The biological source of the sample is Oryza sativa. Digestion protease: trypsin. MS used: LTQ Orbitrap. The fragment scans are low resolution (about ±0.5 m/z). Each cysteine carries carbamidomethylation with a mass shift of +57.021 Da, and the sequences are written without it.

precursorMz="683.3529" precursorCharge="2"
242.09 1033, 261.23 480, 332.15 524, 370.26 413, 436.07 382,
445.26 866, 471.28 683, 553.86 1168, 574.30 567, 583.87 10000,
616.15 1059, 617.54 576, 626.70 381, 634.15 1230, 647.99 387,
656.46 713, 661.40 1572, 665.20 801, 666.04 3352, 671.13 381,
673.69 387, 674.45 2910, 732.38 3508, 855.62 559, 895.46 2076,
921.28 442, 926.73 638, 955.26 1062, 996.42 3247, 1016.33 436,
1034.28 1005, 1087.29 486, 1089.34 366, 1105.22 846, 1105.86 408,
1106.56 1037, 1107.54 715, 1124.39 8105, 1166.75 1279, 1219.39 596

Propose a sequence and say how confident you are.
LQQTYASELANK
Reliability: 0.99

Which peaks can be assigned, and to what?
* 242.09 = b2
* 261.23 = y2
* 332.15 = y3
* 370.26 = b3
* 445.26 = y4
* 471.28 = b4
* 553.86 = y10-H2O²⁺
* 574.30 = y5
* 616.15 = b5-H2O
* 626.70 = y11²⁺
* 634.15 = b5
* 661.40 = y6
* 674.45 = parent-H2O²⁺
* 732.38 = y7
* 895.46 = y8
* 921.28 = b8
* 996.42 = y9
* 1016.33 = b9-H2O
* 1034.28 = b9
* 1087.29 = b10-H2O
* 1105.22 = b10
* 1106.56 = y10-H2O
* 1124.39 = y10
* 1219.39 = b11

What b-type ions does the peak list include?
b2, b3, b4, b5, b8, b9, b10 and b11.

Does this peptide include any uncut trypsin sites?
None were missed.